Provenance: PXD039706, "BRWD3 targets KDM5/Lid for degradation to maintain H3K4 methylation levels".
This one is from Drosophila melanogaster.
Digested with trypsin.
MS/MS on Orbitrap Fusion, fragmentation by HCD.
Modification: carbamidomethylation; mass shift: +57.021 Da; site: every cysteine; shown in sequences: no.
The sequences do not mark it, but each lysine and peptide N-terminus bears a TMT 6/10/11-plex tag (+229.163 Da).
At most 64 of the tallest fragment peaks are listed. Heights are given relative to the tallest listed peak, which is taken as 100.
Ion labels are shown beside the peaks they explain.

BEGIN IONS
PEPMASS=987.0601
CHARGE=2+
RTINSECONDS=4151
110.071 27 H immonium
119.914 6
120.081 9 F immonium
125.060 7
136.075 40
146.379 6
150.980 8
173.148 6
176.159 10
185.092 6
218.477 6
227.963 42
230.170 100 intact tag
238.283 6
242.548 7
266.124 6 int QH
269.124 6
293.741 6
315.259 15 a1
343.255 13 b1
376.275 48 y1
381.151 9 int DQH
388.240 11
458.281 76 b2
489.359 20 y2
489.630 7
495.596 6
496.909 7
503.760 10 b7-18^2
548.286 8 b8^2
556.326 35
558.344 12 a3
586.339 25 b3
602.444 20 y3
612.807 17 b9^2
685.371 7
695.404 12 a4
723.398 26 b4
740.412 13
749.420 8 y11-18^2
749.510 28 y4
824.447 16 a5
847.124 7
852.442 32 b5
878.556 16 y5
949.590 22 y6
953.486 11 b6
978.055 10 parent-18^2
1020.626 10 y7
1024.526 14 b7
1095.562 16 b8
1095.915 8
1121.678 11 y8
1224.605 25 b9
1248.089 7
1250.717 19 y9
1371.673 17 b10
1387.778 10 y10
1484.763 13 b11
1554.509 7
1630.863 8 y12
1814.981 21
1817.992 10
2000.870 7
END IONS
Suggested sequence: IDQHETAAEFLIK, probability 99%
Modified residues: only the fixed ones
Molecular formula: C84[13C]8H147N19[15N]2O26
Monoisotopic mass: 1972.1035 Da
Error: +1.1 ppm
Matched intensity: 70%
Bonds covered: 12 of 12
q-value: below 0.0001
Source protein: Karst, isoform E (kst, A8JNJ6)
Position in protein: 2567-2579
Species: Drosophila melanogaster
Neutral mass: 1972.106 Da
Stretches of unproven order: none